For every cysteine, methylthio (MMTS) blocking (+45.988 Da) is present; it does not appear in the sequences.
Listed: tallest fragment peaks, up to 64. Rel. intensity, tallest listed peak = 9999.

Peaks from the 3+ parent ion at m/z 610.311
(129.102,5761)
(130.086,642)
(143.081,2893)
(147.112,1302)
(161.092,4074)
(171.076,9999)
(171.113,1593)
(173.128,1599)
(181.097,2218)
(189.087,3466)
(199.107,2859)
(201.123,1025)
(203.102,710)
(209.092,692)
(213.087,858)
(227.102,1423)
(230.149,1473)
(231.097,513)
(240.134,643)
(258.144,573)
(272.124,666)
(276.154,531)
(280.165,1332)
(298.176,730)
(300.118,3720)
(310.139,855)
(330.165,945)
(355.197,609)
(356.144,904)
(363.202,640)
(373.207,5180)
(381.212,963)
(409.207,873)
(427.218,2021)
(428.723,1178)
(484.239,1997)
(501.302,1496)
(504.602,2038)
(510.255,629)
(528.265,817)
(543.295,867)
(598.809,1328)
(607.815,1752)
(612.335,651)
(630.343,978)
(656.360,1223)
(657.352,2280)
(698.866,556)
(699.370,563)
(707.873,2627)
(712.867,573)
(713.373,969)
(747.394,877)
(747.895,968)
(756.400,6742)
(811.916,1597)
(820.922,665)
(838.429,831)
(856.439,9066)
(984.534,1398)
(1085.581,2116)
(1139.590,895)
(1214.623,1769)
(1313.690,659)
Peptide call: STEPTVETKPEEKPEK, 0.99
Elemental formula: C78H129N19O31
Theoretical neutral mass: 1827.9102 Da
Intensity explained: 91%
Cleavages seen: 13 of 15
Fragment matches: y1-H2O (129.102); y1-NH3 (130.086); y1 (147.112); a2 (161.092); b2-H2O (171.076); internal PT-CO (171.113); internal TV-CO (173.128); internal PT-H2O (181.097); b2 (189.087); internal PT (199.107); internal TV (201.123); internal TE-CO (203.102); internal EP-H2O (209.092); internal TE-H2O (213.087); internal EP (227.102); internal TK (230.149); internal TE (231.097); y2-H2O (258.144); y2 (276.154); internal PTV-H2O (280.165); internal PTV (298.176); b3-H2O (300.118); internal TVE (330.165); y3-H2O (355.197); internal PEE (356.144); y3 (373.207); internal EPTV (427.218); y7^2 (428.723); internal KPEE (484.239); y4 (501.302); y13^3 (504.602); internal PTVET (528.265); y9^2 (543.295); y10-H2O^2 (598.809); y10^2 (607.815); y5-H2O (612.335); y5 (630.343); internal PTVETK (656.360); y11^2 (657.352); y12-H2O^2 (698.866); y12-H2O^2 iso1 (699.370); y12^2 (707.873); y13-H2O^2 (747.394); y13-H2O^2 iso1 (747.895); y13^2 (756.400); y14-H2O^2 (811.916); y14^2 (820.922); y7-H2O (838.429); y7 (856.439); y8 (984.534); y9 (1085.581); y10 (1214.623); y11 (1313.690)

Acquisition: Organism of origin: Marchantia polymorpha. Proteolysis was carried out with trypsin. Measured on Orbitrap Exploris 480 (HCD).